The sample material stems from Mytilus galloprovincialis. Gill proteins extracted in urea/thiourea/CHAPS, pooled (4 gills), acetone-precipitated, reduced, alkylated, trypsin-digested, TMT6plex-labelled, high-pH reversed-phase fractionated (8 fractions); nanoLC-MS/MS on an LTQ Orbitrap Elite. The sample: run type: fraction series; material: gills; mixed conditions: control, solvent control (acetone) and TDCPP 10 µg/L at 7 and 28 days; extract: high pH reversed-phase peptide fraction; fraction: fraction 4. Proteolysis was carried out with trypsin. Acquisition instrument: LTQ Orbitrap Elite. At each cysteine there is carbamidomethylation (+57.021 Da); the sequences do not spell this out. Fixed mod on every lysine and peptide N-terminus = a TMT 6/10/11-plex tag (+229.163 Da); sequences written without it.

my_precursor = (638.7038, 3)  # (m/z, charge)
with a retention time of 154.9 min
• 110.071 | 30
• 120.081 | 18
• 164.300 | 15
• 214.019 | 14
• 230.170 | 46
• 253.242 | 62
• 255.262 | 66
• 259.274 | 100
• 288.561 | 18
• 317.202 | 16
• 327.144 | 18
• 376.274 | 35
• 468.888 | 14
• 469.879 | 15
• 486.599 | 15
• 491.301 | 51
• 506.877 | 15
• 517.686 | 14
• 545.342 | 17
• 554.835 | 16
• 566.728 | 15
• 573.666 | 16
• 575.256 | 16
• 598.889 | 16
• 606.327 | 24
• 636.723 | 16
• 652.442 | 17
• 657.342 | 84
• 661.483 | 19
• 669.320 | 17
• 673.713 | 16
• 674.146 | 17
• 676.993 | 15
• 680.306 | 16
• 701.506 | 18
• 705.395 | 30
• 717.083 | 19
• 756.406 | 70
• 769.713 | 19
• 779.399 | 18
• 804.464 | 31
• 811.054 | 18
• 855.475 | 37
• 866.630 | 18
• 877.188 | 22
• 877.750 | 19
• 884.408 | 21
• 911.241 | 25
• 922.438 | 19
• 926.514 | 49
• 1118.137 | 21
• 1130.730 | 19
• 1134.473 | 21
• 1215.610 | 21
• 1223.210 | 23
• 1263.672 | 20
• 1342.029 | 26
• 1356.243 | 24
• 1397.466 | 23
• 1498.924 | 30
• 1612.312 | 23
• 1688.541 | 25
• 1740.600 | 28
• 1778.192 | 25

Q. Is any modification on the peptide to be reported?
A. No modifications to list.

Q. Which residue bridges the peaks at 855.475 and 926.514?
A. They sit 71.039 apart, and that matches alanine (A) (residue mass 71.037).

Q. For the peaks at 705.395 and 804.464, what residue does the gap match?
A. Difference 99.069, in line with valine (V) (residue mass 99.068).

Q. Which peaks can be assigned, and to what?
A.
y1 +K	376.274
y2 +D	491.301
y3 +D	606.327
y4 +V	705.395
y5 +V	804.464
b1 +S	317.202
b4 +PQD	657.342
b5 +V	756.406
b6 +V	855.475
b7 +A	926.514
intact tag	230.170

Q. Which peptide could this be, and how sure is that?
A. SPQDVVAIAVVDDK (prob. 99%)

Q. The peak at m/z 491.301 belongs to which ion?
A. The m/z 491.301 peak is y2, meaning the last 2 residues (DK), charge 1+.

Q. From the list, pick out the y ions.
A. y1, y2, y3, y4 and y5.

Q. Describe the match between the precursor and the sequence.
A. Calc. m/z 638.7031, error +1.1 ppm.